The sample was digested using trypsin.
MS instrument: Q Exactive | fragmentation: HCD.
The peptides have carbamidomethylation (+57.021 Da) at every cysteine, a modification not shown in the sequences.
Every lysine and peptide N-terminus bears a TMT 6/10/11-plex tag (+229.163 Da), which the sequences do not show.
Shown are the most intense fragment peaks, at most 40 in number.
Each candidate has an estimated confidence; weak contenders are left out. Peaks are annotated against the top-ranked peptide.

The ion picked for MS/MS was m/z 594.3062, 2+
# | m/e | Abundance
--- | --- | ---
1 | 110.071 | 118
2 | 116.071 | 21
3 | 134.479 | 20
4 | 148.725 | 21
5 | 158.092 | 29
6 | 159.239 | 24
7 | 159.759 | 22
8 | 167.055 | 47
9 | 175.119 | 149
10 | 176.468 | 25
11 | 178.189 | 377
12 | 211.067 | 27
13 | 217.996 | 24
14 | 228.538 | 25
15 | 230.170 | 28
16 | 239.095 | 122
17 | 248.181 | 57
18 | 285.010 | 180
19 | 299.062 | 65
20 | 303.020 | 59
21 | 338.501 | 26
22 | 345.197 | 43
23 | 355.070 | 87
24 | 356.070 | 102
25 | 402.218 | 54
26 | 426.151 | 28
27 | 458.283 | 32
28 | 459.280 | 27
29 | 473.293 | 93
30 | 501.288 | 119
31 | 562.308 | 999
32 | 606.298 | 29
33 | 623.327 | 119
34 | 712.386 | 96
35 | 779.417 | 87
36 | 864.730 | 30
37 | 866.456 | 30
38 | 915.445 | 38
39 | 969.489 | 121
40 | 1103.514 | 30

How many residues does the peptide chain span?
10 residues long.

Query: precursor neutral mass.
Result 1186.598 Da; calc: (m/z − 1.00728) × 2.

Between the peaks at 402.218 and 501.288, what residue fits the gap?
It works out to 99.070, which fits valine (V) (residue mass 99.068).

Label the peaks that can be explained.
{"175.12": "y1", "345.20": "b1", "402.22": "b2", "501.29": "b3", "712.39": "b6", "866.46": "b8", "158.09": "y1-NH3", "623.33": "y7-CH4SO", "779.42": "y9-CH4SO", "473.29": "a3", "562.31": "parent-CH4SO(2+)", "230.17": "cleaved tag"}

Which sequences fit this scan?
DGVPGGPGM[+15.9949]R
Probability correct: 0.99

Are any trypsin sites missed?
None were missed.

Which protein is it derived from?
Collagen alpha-1(III) chain (COL3A1, P02461), residues 527 to 536.